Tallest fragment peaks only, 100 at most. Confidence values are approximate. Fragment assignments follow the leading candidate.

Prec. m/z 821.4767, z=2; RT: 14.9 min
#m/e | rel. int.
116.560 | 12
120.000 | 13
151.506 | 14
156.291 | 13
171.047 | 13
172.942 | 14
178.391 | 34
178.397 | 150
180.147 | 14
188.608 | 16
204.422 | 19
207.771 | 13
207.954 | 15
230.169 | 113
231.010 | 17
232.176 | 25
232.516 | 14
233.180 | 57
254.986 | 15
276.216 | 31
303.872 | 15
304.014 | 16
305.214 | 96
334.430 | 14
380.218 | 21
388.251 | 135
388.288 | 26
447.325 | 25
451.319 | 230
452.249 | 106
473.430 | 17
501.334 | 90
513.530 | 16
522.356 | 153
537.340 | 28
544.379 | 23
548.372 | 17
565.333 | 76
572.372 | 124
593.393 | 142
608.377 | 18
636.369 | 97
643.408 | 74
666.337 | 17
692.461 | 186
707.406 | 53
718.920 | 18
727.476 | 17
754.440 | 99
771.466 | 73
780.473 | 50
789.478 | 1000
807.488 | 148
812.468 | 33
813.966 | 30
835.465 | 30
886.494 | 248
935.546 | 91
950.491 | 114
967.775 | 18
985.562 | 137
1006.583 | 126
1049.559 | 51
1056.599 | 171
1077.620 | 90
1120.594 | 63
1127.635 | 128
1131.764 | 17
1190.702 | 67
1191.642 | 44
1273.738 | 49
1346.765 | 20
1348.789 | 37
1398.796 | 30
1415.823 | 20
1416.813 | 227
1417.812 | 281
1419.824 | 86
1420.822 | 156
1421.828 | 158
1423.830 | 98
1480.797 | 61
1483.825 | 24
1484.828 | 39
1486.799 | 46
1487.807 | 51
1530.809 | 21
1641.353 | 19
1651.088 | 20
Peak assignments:
* 305.214 = tag ion
* 451.319 = y1
* 452.249 = b1
* 501.334 = b2-CH4SO
* 522.356 = y2
* 537.340 = a2
* 565.333 = b2
* 572.372 = b3-CH4SO
* 593.393 = y3
* 608.377 = a3
* 636.369 = b3
* 643.408 = b4-CH4SO
* 692.461 = y4
* 707.406 = b4
* 771.466 = b5-CH4SO
* 789.478 = y5-H2O
* 807.488 = y5
* 812.468 = prec-H2O^2
* 835.465 = b5
* 886.494 = b6-CH4SO
* 935.546 = y6
* 950.491 = b6
* 985.562 = b7-CH4SO
* 1006.583 = y7
* 1049.559 = b7
* 1056.599 = b8-CH4SO
* 1077.620 = y8
* 1120.594 = b8
* 1127.635 = b9-CH4SO
* 1190.702 = y9
* 1191.642 = b9
Interpretation: [+304.2071]-M[+15.9949]LAAQDVAAK[+304.2071]
Assignment confidence: 0.99
Runners-up: n/a
Formula: C59[13C]14H126N14[15N]4O21S; Calculated monoisotopic mass: 1640.9417 Da; Mass error: -1.7 ppm; Cleavages seen: 9 of 9; Neutral mass: 1640.939 Da; Specificity: one end was not made by the enzyme; Residues the ladder does not order: none

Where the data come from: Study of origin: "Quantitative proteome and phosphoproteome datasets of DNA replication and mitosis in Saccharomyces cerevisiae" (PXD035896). Species sampled: Saccharomyces cerevisiae. Cells harvested by centrifugation, rinsed with 20% TCA, digested, TMT-labelled and multiplexed; proteome and phosphopeptide-enriched fractions analysed on Orbitrap Fusion Lumos and Orbitrap Eclipse. Conditions of this sample: strain: W303; material: cells; genotype: wild type; medium: YEPD (yeast extract, peptone, glucose); method: TMT isobaric labelling. Protease for the digest: trypsin. Tandem mass spectra were obtained by HCD.